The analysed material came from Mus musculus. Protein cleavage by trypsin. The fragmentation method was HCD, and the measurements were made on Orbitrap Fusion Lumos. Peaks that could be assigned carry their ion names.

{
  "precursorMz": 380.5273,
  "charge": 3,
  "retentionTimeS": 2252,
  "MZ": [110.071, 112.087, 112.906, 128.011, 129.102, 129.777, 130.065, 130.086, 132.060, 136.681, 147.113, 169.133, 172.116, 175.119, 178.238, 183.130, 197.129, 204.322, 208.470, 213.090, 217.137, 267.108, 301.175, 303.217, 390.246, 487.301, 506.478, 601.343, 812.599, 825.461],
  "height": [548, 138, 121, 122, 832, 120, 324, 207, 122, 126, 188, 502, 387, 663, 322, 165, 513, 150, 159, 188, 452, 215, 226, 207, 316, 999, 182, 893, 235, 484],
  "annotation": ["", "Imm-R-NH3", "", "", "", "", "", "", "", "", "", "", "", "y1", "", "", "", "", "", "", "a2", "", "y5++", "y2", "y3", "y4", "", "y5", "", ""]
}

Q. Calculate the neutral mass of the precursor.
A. (m/z − 1.00728) × 3 = 1138.560 Da.

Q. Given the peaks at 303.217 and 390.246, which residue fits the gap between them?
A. The residue mass of serine (S) is 87.032, which matches the gap of 87.029.

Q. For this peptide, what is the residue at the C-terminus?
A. The residue is arginine (R).

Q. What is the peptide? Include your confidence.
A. MLT[+79.9663]INPSKR
Posterior probability: 0.99
Other candidates: none

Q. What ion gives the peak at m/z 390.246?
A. Peak m/z 390.246 -> y3: the last 3 residues (SKR), charge 1+.

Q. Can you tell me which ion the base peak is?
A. m/z 487.301 is y4: the last 4 residues (PSKR), charge 1+.

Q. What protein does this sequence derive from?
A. Calcium/calmodulin-dependent protein kinase type II subunit alpha (Camk2a, P11798), residues 251 to 259.